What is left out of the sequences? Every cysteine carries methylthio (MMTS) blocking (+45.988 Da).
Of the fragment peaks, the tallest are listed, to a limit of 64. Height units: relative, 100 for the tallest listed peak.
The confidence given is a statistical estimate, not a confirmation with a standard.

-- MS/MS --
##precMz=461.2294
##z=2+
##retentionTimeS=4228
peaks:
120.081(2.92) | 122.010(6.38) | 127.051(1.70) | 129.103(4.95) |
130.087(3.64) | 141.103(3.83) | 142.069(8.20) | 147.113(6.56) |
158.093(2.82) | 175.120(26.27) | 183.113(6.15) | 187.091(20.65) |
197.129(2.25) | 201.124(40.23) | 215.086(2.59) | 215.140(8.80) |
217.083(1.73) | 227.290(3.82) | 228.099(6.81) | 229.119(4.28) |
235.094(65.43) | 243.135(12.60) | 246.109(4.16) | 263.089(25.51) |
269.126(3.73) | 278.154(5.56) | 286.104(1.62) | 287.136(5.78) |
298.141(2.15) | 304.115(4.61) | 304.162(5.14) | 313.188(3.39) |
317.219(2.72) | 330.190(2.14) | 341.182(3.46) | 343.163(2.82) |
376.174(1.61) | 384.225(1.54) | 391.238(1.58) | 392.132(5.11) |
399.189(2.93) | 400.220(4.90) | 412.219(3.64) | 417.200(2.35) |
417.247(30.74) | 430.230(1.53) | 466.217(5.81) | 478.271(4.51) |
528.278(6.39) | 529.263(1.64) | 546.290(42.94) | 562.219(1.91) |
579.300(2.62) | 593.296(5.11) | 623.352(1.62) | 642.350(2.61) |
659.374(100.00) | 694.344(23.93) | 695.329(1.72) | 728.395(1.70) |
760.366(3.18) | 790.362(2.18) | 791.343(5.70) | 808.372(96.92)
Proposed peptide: LCLEIER (near certain, 99%)
Modified residues: only the fixed ones | Chemical formula: C38H68N10O12S2 | Calculated mass: 920.4460 Da | Precursor error: -1.9 ppm | Cleavages seen: 6 of 6 | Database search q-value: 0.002 | Precursor neutral mass: 920.444 Da | Stretches of unproven order: none
Peak identities:
175.120 y1
304.162 y2
417.247 y3
546.290 y4
659.374 y5
330.190 y5(2+)
808.372 y6
263.089 b2
376.174 b3
158.093 y1-NH3
287.136 y2-NH3
400.220 y3-NH3
528.278 y4-H2O
529.263 y4-NH3
642.350 y5-NH3
790.362 y6-H2O
791.343 y6-NH3
235.094 a2
215.140 int. LE-CO
243.135 int. LE
392.132 int. CLE

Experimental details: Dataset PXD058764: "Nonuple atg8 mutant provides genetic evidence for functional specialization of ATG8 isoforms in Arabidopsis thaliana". organism=Arabidopsis thaliana. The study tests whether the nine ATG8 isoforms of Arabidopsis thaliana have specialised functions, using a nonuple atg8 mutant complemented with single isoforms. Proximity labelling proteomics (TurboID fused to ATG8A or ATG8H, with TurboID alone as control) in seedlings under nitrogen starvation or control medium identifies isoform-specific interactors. Conditions of this sample: strain: Col-0; material: seedlings, 7-day-old; extract: streptavidin pull-down of biotinylated proteins, on-bead trypsin digest. Peptides were produced with trypsin as the protease. How were the spectra acquired? On Orbitrap Exploris 480, using HCD.